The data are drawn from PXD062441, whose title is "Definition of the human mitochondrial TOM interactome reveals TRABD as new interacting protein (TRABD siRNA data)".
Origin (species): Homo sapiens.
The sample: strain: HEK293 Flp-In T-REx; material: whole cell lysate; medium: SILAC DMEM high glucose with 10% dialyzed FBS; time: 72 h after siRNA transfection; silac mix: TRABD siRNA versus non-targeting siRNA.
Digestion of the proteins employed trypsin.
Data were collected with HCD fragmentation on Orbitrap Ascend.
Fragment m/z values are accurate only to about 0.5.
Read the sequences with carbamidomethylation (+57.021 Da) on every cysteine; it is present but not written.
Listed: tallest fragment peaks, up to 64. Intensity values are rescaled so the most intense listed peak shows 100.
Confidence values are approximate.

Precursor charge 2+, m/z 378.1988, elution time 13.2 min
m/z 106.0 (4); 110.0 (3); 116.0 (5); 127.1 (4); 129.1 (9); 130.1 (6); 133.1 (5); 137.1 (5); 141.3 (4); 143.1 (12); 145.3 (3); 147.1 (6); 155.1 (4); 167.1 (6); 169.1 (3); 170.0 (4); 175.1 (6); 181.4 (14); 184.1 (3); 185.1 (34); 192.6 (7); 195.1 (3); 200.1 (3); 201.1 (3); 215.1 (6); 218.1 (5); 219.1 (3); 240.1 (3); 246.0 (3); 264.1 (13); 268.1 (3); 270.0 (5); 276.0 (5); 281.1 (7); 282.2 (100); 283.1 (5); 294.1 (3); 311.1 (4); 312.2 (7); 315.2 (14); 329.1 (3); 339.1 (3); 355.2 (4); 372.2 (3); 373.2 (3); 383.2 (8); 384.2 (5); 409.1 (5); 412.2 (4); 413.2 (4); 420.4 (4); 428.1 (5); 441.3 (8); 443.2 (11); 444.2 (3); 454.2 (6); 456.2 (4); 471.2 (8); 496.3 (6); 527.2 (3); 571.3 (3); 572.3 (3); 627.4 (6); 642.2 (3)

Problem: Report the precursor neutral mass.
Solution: 754.383 Da, i.e. (m/z − 1.00728) × 2.

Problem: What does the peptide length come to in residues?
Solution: It contains 7 residues.

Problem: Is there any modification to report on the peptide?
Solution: Yes. On the peptide: a heavy SILAC label on R7.

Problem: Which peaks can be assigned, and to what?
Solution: 147.1 a2 | 175.1 b2 | 185.1 y1 | 264.1 y2-H2O | 282.2 y2 | 355.2 b4-H2O | 373.2 b4 | 383.2 y3 | 456.2 b5-H2O | 571.3 b6

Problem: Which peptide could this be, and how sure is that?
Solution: SSTPTPR[+10.0083], probability 0.95